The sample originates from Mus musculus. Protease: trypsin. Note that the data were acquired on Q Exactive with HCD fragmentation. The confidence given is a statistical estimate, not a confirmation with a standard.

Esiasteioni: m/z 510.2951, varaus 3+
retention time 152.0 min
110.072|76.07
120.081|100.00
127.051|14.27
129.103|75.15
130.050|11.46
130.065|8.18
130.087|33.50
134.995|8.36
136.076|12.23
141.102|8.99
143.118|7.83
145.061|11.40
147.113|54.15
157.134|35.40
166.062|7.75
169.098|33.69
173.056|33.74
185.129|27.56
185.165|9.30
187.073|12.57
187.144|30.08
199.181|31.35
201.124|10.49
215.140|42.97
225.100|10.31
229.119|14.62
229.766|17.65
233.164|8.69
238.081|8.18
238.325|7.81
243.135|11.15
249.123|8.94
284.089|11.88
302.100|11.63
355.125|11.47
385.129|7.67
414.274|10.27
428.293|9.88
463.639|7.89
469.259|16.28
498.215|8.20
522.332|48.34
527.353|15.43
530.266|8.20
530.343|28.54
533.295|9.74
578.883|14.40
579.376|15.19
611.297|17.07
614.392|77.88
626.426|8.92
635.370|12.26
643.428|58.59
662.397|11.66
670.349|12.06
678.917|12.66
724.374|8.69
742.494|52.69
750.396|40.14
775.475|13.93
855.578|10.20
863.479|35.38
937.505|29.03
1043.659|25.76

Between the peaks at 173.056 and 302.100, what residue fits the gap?
A difference of 129.044 is observed; it matches glutamate (E), residue mass 129.043.

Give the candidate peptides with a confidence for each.
DGEALSTLVLNRLK
How sure: high, 99%
Other possibilities: nothing close

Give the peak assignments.
- y11^2, 614.392
- y1-H2O, 129.103
- y5, 643.428
- y1, 147.113
- y6, 742.494
- y9^2, 522.332
- b2, 173.056
- y1-NH3, 130.087
- y4, 530.343
- y9, 1043.659
- y10^2, 578.883
- y12^2, 678.917
- b3-H2O, 284.089
- b3, 302.100
- b4-H2O, 355.125
- a2, 145.061
- y7, 855.578
- y7^2, 428.293

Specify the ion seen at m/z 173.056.
For m/z 173.056, the assignment is b2: the first 2 residues (DG), charge 1+.

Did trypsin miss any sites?
Number missed: 1, directly after R12.

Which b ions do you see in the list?
b2 and b3.